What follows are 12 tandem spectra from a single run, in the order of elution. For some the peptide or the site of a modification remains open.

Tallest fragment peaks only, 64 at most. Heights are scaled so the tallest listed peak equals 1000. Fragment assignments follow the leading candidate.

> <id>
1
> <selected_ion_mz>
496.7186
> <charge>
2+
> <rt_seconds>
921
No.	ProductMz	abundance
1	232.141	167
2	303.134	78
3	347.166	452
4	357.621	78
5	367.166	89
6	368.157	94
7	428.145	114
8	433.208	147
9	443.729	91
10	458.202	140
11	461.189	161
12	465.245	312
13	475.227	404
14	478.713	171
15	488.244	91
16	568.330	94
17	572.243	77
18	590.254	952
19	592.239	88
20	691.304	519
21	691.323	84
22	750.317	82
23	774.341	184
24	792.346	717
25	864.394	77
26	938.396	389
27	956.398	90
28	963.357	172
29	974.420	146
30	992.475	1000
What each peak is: {"232.141": "y_2 +GR", "347.166": "y_3 +N[Deamidated]", "475.227": "y_4 +Q", "590.254": "y_5 +D", "691.304": "y_6 +T", "792.346": "y_7 +T", "458.202": "y_4-17", "572.243": "y_5-18", "774.341": "y_7-18"}
Proposed peptides:
* EATTDQN[Deamidated]GR | 99%

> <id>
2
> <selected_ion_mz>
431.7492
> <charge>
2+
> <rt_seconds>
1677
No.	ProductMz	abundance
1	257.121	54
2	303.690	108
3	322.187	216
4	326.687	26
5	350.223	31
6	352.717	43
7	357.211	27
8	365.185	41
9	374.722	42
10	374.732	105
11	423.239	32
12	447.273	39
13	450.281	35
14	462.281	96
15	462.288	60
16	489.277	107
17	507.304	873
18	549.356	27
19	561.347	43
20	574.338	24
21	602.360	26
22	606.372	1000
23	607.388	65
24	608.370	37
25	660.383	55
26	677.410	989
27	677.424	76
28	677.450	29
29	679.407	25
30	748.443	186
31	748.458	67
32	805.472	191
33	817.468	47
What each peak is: {"322.187": "y_2 +FR", "507.304": "y_3 +K[Carbamidomethyl]", "606.372": "y_4 +V", "303.690": "y_4^2", "677.410": "y_5 +A", "748.443": "y_6 +A", "374.722": "y_6^2", "805.472": "y_7 +G", "257.121": "b_4", "660.383": "y_5-17", "423.239": "p-17^2"}
Proposed peptides:
* GGAAVK[Carbamidomethyl]FR | 75%
* other | 25%

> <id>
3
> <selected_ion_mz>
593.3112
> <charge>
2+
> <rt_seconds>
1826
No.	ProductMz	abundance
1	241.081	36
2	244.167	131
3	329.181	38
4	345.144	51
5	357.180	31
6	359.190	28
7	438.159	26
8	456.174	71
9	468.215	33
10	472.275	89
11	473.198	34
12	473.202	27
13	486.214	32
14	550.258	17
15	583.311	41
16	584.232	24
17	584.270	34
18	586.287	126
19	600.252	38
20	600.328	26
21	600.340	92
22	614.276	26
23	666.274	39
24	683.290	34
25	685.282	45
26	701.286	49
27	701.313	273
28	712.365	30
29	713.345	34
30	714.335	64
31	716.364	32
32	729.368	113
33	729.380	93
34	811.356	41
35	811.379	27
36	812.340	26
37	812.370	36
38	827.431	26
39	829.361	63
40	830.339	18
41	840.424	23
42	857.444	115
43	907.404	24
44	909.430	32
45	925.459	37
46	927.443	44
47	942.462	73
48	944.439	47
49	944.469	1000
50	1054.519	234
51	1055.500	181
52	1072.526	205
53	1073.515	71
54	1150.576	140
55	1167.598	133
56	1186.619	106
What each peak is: nothing assigned
Proposed peptides: not identified

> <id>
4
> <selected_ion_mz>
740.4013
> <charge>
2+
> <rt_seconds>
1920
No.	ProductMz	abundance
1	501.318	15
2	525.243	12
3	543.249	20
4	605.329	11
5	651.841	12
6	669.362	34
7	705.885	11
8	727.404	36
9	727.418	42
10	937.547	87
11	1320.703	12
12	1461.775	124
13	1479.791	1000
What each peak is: {"501.318": "y_4", "727.404": "y_6 +PE", "937.547": "y_8 +PL", "605.329": "y_11^2 +GNT", "669.362": "y_12^2 +Q", "543.249": "b_6", "1320.703": "y_12-17", "525.243": "b_6-18", "1479.791": "p"}
Proposed peptides:
* AAQGNTPLPEKPTR | 90%

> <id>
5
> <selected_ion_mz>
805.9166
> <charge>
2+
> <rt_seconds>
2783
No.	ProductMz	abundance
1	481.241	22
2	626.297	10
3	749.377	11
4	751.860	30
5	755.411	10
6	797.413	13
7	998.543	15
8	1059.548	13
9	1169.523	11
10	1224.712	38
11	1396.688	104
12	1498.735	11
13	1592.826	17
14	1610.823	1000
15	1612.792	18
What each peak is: {"1059.548": "y_9", "1396.688": "y_12 +HEA", "749.377": "y_13^2 +T", "481.241": "b_4", "1169.523": "b_10", "1610.823": "p"}
Proposed peptides:
* LTHEAC[Carbamidomethyl]DQLTVVPK | 90%

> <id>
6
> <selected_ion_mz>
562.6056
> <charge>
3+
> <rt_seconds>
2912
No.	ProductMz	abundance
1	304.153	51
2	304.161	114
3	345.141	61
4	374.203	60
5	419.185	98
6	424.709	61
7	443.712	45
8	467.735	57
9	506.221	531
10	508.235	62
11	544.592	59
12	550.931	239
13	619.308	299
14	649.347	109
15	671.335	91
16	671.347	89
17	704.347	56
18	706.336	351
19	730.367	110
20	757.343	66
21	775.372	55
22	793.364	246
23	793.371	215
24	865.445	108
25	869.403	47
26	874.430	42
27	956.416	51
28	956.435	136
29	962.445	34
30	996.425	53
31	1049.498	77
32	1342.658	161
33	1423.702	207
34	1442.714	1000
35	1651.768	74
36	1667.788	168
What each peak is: {"304.161": "y_2 +ER", "419.185": "y_3 +D", "506.221": "y_4 +S", "619.308": "y_5 +L", "706.336": "y_6 +S", "793.371": "y_7 +S", "956.435": "y_8 +Y", "671.335": "y_11^2 +SK[Carbamidomethyl]L", "1442.714": "y_12 +T", "345.141": "b_3 +DQT", "730.367": "b_6 +SK[Carbamidomethyl]L", "962.445": "b_8-18", "1049.498": "b_9-18", "374.203": "internal TSK[Carbamidomethyl]"}
Proposed peptides:
* DQTSK[Carbamidomethyl]LYSSLSDER | 70%
* other | 30%

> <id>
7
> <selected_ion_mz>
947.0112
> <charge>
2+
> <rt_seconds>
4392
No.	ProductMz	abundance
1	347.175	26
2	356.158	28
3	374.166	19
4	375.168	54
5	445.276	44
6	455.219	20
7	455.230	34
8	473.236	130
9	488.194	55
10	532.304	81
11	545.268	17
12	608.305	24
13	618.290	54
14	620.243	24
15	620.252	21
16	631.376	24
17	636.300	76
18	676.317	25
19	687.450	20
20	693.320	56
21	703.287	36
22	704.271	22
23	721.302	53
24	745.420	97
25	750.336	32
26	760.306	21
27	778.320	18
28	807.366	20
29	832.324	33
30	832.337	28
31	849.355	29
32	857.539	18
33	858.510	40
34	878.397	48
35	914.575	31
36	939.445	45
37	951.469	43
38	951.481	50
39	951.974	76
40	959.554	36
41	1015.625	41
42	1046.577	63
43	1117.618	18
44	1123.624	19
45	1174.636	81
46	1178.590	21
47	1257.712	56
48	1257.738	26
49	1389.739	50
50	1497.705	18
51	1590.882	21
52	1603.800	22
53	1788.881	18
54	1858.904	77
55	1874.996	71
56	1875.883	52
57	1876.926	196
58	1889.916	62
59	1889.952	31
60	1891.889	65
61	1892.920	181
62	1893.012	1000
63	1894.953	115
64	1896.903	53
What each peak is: {"687.450": "y_6", "857.539": "y_8 +GI", "914.575": "y_9 +G", "1015.625": "y_10 +T", "1257.712": "y_14", "1590.882": "y_17 +AVY", "374.166": "b_5", "473.236": "b_6 +V", "636.300": "b_7 +Y", "693.320": "b_8 +G", "750.336": "b_9 +G", "807.366": "b_10 +G", "878.397": "b_11 +A", "356.158": "b_5-18", "455.230": "b_6-18", "618.290": "b_7-18", "608.305": "a_7", "1893.012": "p"}
Proposed peptides:
* SGASAVYGGGATGGIINIVTK | 99%

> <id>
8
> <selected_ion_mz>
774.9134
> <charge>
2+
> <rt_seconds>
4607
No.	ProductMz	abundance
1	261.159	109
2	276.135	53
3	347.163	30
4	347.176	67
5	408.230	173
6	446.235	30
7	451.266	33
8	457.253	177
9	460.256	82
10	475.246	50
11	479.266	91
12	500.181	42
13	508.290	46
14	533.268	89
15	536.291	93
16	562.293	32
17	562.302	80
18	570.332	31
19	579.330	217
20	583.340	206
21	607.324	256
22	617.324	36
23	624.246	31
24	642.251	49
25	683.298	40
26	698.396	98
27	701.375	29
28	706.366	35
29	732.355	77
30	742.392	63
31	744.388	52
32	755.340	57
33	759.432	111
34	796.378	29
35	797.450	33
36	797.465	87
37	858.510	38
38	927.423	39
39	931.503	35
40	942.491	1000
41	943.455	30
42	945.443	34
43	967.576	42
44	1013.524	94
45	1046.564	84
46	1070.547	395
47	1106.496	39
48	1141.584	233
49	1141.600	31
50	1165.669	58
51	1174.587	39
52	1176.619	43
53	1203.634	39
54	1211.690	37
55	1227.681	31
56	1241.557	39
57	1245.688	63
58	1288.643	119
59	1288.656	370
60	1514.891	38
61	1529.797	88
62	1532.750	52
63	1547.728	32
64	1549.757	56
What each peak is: {"617.324": "y_5", "732.355": "y_6 +D", "942.491": "y_8 +PL", "1013.524": "y_9 +A", "1070.547": "y_10 +G", "1141.584": "y_11 +A", "1288.656": "y_12 +F", "701.375": "y_13^2 +L", "261.159": "b_2 +FL", "408.230": "b_3 +F", "479.266": "b_4 +A", "536.291": "b_5 +G", "607.324": "b_6 +A", "562.293": "y_11-18^2", "508.290": "a_5", "579.330": "a_6", "276.135": "internal FAG", "683.298": "internal PLDNDQ"}
Proposed peptides:
* FLFAGAPLDNDQIK | 99%

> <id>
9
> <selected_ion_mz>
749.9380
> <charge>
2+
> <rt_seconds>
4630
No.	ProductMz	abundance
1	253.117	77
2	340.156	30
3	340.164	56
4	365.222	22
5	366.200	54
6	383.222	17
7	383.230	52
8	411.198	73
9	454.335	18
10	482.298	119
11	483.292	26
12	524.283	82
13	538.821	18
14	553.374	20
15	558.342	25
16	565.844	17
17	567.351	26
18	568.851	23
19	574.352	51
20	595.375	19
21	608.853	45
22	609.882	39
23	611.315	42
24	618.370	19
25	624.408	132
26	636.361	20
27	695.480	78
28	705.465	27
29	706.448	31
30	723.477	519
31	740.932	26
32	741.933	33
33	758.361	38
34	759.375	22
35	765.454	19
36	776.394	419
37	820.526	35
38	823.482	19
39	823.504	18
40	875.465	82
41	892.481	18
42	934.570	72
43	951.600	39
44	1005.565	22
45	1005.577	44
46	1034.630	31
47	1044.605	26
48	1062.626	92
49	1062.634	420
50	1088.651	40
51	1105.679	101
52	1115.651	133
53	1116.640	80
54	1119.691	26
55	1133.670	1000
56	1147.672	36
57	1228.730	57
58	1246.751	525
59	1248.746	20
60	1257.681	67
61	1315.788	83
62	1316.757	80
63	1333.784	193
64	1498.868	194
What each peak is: {"253.117": "y_2 +SF", "366.200": "y_3 +I", "776.394": "y_7", "875.465": "y_8 +V", "1257.681": "y_12", "553.374": "b_5", "624.408": "b_6 +A", "723.477": "b_7 +V", "820.526": "b_8 +P", "934.570": "b_9 +N", "1062.634": "b_10 +Q", "1133.670": "b_11 +A", "1246.751": "b_12 +I", "1333.784": "b_13 +S", "759.375": "y_7-17", "705.465": "b_7-18", "706.448": "b_7-17", "1044.605": "b_10-18", "1115.651": "b_11-18", "1116.640": "b_11-17", "1228.730": "b_12-18", "1315.788": "b_13-18", "1316.757": "b_13-17", "695.480": "a_7", "1034.630": "a_10", "1105.679": "a_11", "740.932": "p-18^2", "1498.868": "p", "340.164": "internal PNQ", "383.230": "internal PLTA", "411.198": "internal PNQA", "482.298": "internal PLTAV", "524.283": "internal PNQAI", "611.315": "internal PNQAIS"}
Proposed peptides:
* KIPLTAVPNQAISF | 99%

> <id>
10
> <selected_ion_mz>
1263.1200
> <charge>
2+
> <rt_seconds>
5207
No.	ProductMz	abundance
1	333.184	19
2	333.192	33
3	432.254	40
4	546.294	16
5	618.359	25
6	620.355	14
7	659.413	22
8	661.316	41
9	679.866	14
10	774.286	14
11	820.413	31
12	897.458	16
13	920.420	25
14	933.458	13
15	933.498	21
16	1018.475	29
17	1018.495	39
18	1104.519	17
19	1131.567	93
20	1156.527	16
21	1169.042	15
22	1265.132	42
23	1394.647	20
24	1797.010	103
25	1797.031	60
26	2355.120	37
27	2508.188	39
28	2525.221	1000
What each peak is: {"333.192": "y_3 +SAR", "432.254": "y_4 +V", "618.359": "y_6 +SV", "820.413": "y_8 +DS", "933.498": "y_9 +L", "1394.647": "y_13", "1104.519": "y_21^2", "2355.120": "y_22 +F", "546.294": "b_5", "661.316": "b_6 +D", "1018.475": "b_10", "1131.567": "b_11 +I", "1169.042": "y_22-18^2", "2525.221": "p"}
Proposed peptides:
* AVFDLDSGNVISDQMLDSSVVSAR | 90%

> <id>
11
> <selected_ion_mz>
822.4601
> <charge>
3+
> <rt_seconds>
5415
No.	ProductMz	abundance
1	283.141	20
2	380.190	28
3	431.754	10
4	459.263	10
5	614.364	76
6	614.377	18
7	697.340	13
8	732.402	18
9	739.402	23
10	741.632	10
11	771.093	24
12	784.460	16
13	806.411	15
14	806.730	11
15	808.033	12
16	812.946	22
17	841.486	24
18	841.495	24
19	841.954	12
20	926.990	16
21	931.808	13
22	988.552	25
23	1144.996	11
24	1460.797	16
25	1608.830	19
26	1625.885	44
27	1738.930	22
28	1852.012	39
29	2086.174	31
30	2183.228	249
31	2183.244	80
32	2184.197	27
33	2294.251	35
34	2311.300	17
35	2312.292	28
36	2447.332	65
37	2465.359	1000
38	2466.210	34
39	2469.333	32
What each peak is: {"614.364": "y_5", "784.460": "y_7 +GI", "841.486": "y_8 +G", "988.552": "y_9 +F", "2086.174": "y_18", "2183.228": "y_19 +P", "2311.300": "y_20 +Q", "283.141": "b_3 +GPQ", "380.190": "b_4 +P", "739.402": "b_13^2", "812.946": "b_14^2 +F", "1738.930": "b_16 +GG", "1852.012": "b_17 +I", "2294.251": "y_20-17", "1460.797": "b_13-17", "2465.359": "p", "2312.292": "y_20 M+1"}
Proposed peptides:
* GPQPPDILK[Carbamidomethyl]PTYIFGGIPLTQR | 35%
* other | 65%

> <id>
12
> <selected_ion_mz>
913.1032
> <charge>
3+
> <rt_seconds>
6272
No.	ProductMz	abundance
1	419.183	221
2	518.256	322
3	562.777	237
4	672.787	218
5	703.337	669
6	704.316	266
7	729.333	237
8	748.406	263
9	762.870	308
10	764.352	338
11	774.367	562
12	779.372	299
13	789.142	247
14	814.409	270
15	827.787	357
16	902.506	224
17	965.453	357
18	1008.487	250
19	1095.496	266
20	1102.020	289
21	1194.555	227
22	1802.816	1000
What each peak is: {"419.183": "y_3 +DER", "518.256": "y_4 +V", "703.337": "y_6 +NA", "774.367": "y_7 +A", "1008.487": "y_9 +SF", "1095.496": "y_10 +S", "1194.555": "y_11 +V"}
Proposed peptides:
* STNDFAVAINM[Oxidation]FSGAVSSFANAVDER as its M+1 isotope | 80%
* STNDFAVAIN[Deamidated]M[Oxidation]FSGAVSSFANAVDER | 5%
* other | 15%

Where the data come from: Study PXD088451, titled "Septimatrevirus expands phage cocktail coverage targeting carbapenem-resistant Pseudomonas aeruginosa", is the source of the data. Digest: trypsin. For these measurements the instrument was timsTOF HT.